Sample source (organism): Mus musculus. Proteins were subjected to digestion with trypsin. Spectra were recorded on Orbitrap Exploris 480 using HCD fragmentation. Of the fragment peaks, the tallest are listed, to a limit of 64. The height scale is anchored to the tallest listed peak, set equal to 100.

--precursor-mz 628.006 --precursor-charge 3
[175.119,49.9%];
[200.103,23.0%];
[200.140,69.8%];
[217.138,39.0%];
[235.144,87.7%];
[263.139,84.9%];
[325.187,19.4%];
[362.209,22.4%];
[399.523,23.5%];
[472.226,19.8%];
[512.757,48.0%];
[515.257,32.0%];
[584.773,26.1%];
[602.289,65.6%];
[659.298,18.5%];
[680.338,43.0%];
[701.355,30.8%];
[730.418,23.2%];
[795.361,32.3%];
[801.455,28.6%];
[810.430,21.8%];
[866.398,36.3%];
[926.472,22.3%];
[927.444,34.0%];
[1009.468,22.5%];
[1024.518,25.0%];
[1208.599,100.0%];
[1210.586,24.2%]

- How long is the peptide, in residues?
  The peptide has 18 residues.

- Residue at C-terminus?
  Arginine, written R.

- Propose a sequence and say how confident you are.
  VYVLAKPSPPEVSGPADR
Estimated probability: 0.99
Also possible: n/a

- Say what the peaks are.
  y1 +R (175.119) | y5 (515.257) | y6 +S (602.289) | y7 +V (701.355) | y9 +PE (927.444) | y10 +P (1024.518) | y10++ (512.757) | y12 +PS (1208.599) | y16++ (810.430) | b2 +VY (263.139) | b3 +V (362.209) | a2 (235.144) | AK internal (200.140)

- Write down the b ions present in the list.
  b2 and b3.

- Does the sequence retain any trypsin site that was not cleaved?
  Missed sites: 0.

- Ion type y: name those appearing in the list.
  y1, y5, y6, y7, y9, y10, y12 and y16.

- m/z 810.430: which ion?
  The ion y16++ gives the peak at m/z 810.430; it corresponds to the last 16 residues (VLAKPSPPEVSGPADR), charge 2+.